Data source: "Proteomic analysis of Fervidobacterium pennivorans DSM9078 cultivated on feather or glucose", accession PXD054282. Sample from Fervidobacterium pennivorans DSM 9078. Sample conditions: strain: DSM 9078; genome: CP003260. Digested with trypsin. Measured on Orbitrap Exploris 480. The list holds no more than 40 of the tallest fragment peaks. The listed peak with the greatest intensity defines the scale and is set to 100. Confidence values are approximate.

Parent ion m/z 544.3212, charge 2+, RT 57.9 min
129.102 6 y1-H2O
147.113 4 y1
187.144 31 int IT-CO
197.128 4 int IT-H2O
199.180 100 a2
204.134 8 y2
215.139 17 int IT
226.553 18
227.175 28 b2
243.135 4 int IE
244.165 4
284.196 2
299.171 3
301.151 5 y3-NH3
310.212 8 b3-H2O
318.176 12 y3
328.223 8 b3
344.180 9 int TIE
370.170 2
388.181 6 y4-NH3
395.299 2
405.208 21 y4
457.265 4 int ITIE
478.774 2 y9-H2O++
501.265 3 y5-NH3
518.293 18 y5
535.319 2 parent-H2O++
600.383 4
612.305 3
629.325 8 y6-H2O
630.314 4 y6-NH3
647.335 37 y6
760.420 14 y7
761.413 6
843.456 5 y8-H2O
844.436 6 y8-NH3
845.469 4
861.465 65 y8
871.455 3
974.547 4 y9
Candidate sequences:
1) LITIELSNGK, confident, 99%
PTMs: none
Molecular formula: C48H86N12O16
Theoretical neutral mass: 1086.6285 Da
Precursor error: -0.6 ppm
Matched intensity: 90%
Backbone bonds with an ion: 9 of 9
Precursor neutral mass: 1086.628 Da